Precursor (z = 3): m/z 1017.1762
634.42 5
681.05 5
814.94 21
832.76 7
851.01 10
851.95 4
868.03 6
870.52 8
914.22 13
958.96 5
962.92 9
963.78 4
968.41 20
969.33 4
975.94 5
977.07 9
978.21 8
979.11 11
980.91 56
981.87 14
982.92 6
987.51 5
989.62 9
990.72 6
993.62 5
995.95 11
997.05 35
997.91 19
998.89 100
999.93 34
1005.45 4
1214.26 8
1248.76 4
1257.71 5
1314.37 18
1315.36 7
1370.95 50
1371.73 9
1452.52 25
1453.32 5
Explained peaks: b6 = 634.42 | b13++ = 681.05 | b16++ = 868.03 | b22++ = 1214.26 | b23++ = 1257.71 | b24++ = 1314.37 | b25++ = 1370.95 | b25+++ = 914.22 | b26++ = 1452.52 | b18-H2O++ = 958.96 | b23-H2O++ = 1248.76
Proposed sequence: RGPLPIPKSSPDDPNYSLVDDYSLLYQ 90%
Elemental formula: C138H209N33O45 | Monoisotopic mass: 3048.5080 Da | Explained intensity: 24% | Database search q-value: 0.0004 | Taxon: Homo sapiens | Neutral mass: 3048.507 Da

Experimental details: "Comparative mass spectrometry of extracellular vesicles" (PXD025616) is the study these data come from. Species in the dataset: Homo sapiens and Mus musculus. The study profiles proteins on extracellular vesicles from highly and poorly metastatic breast cancer cell lines, human and mouse, to find metastasis-related EV cargo such as integrins. It also pulls down integrin alpha-v (ITGAV) and associated proteins from human breast cancer cell lysates to find proteins that may shuttle integrins into EVs. The sample: treatment: ITGAV immunoprecipitation; extract: anti-ITGAV pull-down with streptavidin magnetic beads. Digestion enzyme: trypsin. Spectra were acquired by CID fragmentation; the instrument was Orbitrap Fusion Lumos. Expect fragment mass errors of up to 0.5 m/z.